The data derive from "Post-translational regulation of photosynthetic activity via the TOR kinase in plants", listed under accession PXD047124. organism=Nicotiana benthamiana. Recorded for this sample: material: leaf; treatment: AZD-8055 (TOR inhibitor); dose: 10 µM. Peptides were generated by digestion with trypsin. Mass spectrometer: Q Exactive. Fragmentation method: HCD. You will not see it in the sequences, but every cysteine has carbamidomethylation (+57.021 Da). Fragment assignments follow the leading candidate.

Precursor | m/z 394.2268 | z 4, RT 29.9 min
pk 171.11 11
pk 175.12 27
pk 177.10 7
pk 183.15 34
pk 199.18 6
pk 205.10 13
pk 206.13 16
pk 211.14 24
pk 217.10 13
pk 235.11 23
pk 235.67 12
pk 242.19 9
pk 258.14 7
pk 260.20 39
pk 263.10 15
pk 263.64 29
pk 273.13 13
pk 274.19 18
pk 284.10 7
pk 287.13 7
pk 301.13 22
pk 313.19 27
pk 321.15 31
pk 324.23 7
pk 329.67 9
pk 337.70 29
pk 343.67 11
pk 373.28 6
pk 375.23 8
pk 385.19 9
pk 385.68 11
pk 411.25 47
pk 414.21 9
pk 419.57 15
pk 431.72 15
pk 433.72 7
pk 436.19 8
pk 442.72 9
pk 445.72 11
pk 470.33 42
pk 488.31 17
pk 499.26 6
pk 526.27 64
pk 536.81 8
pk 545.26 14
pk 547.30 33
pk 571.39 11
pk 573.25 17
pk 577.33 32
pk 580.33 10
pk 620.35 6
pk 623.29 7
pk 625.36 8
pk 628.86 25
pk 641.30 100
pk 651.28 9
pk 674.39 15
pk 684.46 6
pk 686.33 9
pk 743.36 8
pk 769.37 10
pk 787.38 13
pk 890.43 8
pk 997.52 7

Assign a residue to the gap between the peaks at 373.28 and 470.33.
Measured gap 97.05 versus residue mass 97.05: a match to proline (P).

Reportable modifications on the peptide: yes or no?
No, nothing to report.

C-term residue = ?
Lysine, symbol K.

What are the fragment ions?
260.20 y2 +LK, 373.28 y3 +I, 470.33 y4 +P, 235.67 y4++, 684.46 y6 +LT, 536.81 y9++ +HNH, 580.33 y10++ +S, 628.86 y11++ +P, 419.57 y11+++, 205.10 b2 +FG, 890.43 b8, 445.72 b8++, 242.19 y2-H2O, 620.35 y11-NH3++, 177.10 a2

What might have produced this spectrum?
FGLPSHNHLTPILK
Reliability: confident, 99%

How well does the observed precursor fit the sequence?
Since the calculated m/z is 394.2267, the error works out to +0.3 ppm.

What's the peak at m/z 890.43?
The annotation at m/z 890.43 is b8, which stands for the first 8 residues (FGLPSHNH), charge 1+.

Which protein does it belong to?
ABC transporter F family member 4-like (LOC104220338, A0A1U7VNL0, Nicotiana sylvestris), residues 608 to 621; number of other genes with the same peptide: 3.